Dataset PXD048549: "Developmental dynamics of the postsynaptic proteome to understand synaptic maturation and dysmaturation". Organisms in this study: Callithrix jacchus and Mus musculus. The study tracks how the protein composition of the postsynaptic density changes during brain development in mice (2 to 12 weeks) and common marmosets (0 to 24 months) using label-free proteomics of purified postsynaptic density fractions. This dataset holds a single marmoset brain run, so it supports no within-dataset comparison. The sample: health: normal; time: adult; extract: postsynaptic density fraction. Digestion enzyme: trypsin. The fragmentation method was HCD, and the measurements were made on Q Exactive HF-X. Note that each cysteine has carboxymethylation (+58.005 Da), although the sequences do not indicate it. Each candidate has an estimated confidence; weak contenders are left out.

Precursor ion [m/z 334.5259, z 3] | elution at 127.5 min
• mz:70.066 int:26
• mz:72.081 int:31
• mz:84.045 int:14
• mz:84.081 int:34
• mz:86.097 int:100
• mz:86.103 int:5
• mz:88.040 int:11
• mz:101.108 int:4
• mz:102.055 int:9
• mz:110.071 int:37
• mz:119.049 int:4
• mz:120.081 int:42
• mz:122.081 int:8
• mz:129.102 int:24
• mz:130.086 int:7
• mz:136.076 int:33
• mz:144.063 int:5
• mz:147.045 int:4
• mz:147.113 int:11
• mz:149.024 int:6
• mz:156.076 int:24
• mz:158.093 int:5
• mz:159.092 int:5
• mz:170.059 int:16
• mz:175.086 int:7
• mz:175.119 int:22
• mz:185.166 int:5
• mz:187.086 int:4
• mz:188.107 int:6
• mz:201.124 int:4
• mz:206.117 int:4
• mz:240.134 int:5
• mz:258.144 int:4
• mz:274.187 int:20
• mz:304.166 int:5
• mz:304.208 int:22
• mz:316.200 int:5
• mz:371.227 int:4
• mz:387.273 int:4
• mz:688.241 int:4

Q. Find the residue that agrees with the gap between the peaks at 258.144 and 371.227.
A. The two peaks differ by 113.083; this matches leucine or isoleucine (L/I), residue mass 113.084.

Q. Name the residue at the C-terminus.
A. Arginine, i.e. R.

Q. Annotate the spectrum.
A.
175.119  y1+ +R
274.187  y2+ +V
387.273  y3+ +L
258.144  b2+ +KE
371.227  b3+ +L
158.093  y1-NH3+
240.134  b2-H2O+
101.108  a1+
72.081  Imm-V
84.045  Imm-E-H2O
84.081  Imm-K-NH3
86.097  Imm-L/I
88.040  Imm-D
102.055  Imm-E

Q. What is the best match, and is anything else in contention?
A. KELEDLVR (98%)

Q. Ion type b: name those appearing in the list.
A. b2 and b3.